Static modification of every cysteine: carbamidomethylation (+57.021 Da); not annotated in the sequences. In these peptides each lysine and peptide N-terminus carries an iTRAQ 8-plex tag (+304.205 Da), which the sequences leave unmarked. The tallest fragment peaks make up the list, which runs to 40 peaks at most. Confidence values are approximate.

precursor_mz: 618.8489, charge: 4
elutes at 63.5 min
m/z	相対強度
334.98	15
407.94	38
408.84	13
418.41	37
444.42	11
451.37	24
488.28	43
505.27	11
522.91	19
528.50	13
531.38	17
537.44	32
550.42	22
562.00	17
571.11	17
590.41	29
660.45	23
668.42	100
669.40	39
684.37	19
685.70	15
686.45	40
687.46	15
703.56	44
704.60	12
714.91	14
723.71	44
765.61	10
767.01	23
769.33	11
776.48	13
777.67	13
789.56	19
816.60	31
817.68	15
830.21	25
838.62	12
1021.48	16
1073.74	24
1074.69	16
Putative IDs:
1. LLEELQRLETELGRPSER	99%
Mods: only the fixed ones | Calculated monoisotopic mass: 2471.3651 Da | Mass error: +0.6 ppm | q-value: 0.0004 | Residues whose order the peaks leave open: L5-E9, L12-R14, P15-E17
Explained peaks:
* 488.28 = y4
* 407.94 = y7²⁺
* 418.41 = b1
* 830.21 = b11²⁺
* 660.45 = b3
* 767.01 = b17³⁺
* 789.56 = b4
* 684.37 = y6-NH3
* 522.91 = y9²⁺
* 531.38 = b2
* 714.91 = b9²⁺
* 765.61 = b10²⁺

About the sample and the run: Species sampled: Rattus rattus. Sample conditions: material: INS-1E insulinoma cells; strain: INS-1E. Digestion of the proteins employed trypsin. Mass spectrometer: LTQ Orbitrap Velos. Fragmentation method: CID. MS2 resolution: low (0.5 m/z tolerance).